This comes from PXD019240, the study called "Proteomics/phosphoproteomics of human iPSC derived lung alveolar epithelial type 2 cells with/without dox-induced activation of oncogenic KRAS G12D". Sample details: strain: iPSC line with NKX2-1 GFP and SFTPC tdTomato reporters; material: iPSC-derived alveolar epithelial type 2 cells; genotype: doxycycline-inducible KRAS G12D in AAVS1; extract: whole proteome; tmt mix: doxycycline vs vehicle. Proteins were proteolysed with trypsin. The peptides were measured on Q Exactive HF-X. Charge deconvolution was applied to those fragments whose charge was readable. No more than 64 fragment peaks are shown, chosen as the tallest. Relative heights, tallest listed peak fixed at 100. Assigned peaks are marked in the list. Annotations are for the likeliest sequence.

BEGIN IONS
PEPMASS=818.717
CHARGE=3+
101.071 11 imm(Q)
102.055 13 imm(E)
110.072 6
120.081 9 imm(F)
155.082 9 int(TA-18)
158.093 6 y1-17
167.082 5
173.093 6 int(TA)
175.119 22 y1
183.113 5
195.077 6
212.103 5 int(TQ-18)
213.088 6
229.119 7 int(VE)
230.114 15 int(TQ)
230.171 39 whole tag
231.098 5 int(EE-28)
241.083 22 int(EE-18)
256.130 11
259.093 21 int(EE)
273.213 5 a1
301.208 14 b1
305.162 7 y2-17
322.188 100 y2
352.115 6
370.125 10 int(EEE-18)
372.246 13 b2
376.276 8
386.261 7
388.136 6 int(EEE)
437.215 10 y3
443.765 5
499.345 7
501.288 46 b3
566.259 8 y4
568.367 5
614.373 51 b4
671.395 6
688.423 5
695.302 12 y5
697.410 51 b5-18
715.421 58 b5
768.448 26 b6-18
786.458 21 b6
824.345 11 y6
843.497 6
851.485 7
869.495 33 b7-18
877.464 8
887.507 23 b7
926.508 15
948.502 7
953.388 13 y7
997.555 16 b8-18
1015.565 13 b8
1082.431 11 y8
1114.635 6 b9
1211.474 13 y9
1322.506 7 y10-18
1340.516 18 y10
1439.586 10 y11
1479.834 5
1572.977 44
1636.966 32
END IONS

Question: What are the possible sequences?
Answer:
1. [+229.1629]-AAELTATQVEEEEEEEDFR [near certain, 99%]

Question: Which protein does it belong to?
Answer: WD repeat and HMG-box DNA-binding protein 1 (WDHD1, O75717), residues 820 to 838.

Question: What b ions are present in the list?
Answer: b1, b2, b3, b4, b5, b6, b7, b8 and b9.

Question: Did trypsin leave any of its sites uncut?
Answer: Missed sites: 0.

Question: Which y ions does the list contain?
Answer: y1, y2, y3, y4, y5, y6, y7, y8, y9, y10 and y11.